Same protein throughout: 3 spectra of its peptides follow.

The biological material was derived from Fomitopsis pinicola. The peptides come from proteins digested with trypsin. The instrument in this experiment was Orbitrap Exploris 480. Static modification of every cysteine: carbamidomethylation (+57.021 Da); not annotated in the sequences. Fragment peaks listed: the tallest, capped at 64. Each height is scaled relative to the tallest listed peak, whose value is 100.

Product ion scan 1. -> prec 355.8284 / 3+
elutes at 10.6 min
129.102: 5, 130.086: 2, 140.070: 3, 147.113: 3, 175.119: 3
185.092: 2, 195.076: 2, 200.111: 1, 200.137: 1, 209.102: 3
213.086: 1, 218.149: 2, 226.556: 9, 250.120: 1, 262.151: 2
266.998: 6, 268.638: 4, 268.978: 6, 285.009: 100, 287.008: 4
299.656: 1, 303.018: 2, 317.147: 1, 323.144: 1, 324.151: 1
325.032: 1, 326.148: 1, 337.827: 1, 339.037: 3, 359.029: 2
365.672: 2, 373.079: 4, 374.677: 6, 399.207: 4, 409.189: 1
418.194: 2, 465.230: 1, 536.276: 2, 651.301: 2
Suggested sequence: ETSPDHHSR - 99%
Ions assigned: 175.119 is y1 | 262.151 is y2 | 399.207 is y3 | 200.111 is y3++ | 536.276 is y4 | 268.638 is y4++ | 651.301 is y5 | 326.148 is y5++ | 374.677 is y6++ | 250.120 is y6+++ | 418.194 is y7++ | 317.147 is y5-H2O++ | 365.672 is y6-H2O++ | 409.189 is y7-H2O++ | 213.086 is b2-H2O

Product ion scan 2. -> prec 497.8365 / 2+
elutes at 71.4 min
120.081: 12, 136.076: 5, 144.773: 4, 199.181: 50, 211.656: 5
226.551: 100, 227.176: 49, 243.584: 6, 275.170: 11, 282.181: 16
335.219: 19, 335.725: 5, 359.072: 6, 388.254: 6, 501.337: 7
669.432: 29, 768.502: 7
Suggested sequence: LLVPALIAGK - 99%
Ions assigned: 275.170 is y3 | 388.254 is y4 | 501.337 is y5 | 669.432 is y7 | 335.219 is y7++ | 768.502 is y8 | 227.176 is b2 | 199.181 is a2 | 282.181 is internal PAL

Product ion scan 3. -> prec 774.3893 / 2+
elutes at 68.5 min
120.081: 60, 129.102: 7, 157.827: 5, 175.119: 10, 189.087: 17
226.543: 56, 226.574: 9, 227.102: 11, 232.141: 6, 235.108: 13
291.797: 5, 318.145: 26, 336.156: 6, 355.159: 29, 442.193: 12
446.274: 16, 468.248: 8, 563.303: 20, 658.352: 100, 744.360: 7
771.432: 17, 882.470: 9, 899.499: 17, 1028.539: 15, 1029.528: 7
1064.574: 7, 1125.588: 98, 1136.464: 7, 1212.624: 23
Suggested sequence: STFSPEQIPDLTGR - 99%
Ions assigned: 175.119 is y1 | 232.141 is y2 | 446.274 is y4 | 658.352 is y6 | 771.432 is y7 | 899.499 is y8 | 1028.539 is y9 | 1125.588 is y10 | 563.303 is y10++ | 1212.624 is y11 | 189.087 is b2 | 336.156 is b3 | 882.470 is y8-NH3 | 318.145 is b3-H2O | 227.102 is internal PE | 235.108 is internal FS | 355.159 is internal PEQ | 442.193 is internal SPEQ | 468.248 is internal PEQI | 120.081 is F immonium

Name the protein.
NAD-binding protein (FOMPIDRAFT_75701, S8FDM6, Fomitopsis schrenkii).

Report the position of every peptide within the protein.
STFSPEQIPDLTGR (16-29), LLVPALIAGK (146-155), ETSPDHHSR (156-164).

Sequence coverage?
They cover 33 of 311 residues (11%).